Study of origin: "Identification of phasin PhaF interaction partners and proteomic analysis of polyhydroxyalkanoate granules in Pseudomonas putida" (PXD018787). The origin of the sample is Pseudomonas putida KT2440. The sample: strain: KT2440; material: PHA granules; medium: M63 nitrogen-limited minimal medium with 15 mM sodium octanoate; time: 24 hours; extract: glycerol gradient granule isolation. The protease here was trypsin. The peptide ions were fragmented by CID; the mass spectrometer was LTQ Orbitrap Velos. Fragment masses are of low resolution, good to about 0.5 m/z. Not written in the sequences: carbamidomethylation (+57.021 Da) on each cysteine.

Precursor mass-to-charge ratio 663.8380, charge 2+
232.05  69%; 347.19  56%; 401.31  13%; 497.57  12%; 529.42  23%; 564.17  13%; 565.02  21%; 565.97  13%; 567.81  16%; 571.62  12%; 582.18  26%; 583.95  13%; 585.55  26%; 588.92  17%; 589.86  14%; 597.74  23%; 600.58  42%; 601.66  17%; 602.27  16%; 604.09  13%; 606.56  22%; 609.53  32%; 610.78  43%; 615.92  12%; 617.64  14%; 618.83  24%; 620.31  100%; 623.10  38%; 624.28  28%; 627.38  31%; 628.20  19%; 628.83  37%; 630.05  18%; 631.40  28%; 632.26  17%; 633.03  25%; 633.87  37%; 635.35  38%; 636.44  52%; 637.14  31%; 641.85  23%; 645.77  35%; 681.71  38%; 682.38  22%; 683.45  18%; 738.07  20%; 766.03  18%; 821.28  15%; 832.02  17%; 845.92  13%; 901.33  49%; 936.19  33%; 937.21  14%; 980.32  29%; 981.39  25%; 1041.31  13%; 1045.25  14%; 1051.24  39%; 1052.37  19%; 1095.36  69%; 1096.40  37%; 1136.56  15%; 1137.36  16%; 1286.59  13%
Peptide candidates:
- TPARPLSAADDGR, 99%
Formula: C54H91N19O20
Monoisotopic mass: 1325.6688 Da
Error: -5.5 ppm
Explained intensity: 24%
Bonds covered: 7 of 12
From protein: Ubiquinol oxidase subunit I, cyanide insensitive (cioA, Q88E17)
Protein's organism: Pseudomonas putida
Measured neutral mass: 1325.661 Da
Order not fixed by the main ion series: T1-P2, P5-L6, A8-D10, G12-R13
Assignments:
232.05  69% (y2); 347.19  56% (y3); 401.31  13% (?); 497.57  12% (?); 529.42  23% (y10^2); 564.17  13% (?); 565.02  21% (y11^2); 565.97  13% (?); 567.81  16% (?); 571.62  12% (?); 582.18  26% (?); 583.95  13% (?); 585.55  26% (?); 588.92  17% (?); 589.86  14% (?); 597.74  23% (?); 600.58  42% (?); 601.66  17% (?); 602.27  16% (?); 604.09  13% (y6); 606.56  22% (?); 609.53  32% (?); 610.78  43% (?); 615.92  12% (?); 617.64  14% (?); 618.83  24% (?); 620.31  100% (?); 623.10  38% (?); 624.28  28% (?); 627.38  31% (?); 628.20  19% (?); 628.83  37% (?); 630.05  18% (?); 631.40  28% (?); 632.26  17% (?); 633.03  25% (?); 633.87  37% (?); 635.35  38% (?); 636.44  52% (b6); 637.14  31% (?); 641.85  23% (?); 645.77  35% (?); 681.71  38% (?); 682.38  22% (?); 683.45  18% (?); 738.07  20% (?); 766.03  18% (?); 821.28  15% (?); 832.02  17% (?); 845.92  13% (?); 901.33  49% (y9); 936.19  33% (?); 937.21  14% (?); 980.32  29% (b10); 981.39  25% (?); 1041.31  13% (?); 1045.25  14% (?); 1051.24  39% (?); 1052.37  19% (?); 1095.36  69% (b11); 1096.40  37% (b11+i); 1136.56  15% (?); 1137.36  16% (?); 1286.59  13% (?)